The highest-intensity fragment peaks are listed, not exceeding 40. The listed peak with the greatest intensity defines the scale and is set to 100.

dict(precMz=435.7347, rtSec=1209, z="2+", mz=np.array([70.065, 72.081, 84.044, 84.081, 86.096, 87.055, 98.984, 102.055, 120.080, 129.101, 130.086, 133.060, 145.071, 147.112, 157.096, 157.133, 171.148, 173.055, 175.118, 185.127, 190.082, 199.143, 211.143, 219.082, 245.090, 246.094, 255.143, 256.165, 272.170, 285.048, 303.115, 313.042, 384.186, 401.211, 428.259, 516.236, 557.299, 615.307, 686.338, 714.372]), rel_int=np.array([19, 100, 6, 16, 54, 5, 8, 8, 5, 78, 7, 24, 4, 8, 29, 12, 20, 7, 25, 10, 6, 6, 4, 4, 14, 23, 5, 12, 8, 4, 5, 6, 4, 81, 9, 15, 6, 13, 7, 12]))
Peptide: GVVVDPER
Estimated confidence: near certain
Alternatives: -
Mods: none | Explained intensity: 62% | Bond coverage: 5 of 7 | Protein's organism: Nitrospira moscoviensis | Residues whose order the peaks leave open: G1-V2, P6-E7
Fragment annotation: 70.065 -> Imm-P, 72.081 -> Imm-V, 84.044 -> Imm-E-18, 102.055 -> Imm-E, 129.101 -> a2, 157.096 -> b2, 171.148 -> internal-VV-28, 175.118 -> y1, 199.143 -> internal-VV, 256.165 -> b3, 384.186 -> y3-17, 401.211 -> y3, 516.236 -> y4, 615.307 -> y5, 714.372 -> y6

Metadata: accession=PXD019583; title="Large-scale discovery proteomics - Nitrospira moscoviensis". The sample originates from Nitrospira moscoviensis. Conditions of this sample: run type: fraction series; strain: M-1; genome: NZ_CP011801.1; material: cells; medium: NOB mineral salts medium with nitrite; setting: membrane bioreactor, steady state; extract: soluble protein fraction, high pH reversed-phase fractionated; fraction: high pH fraction 1. Enzyme used for proteolysis: trypsin. What were the spectra measured on? Q Exactive.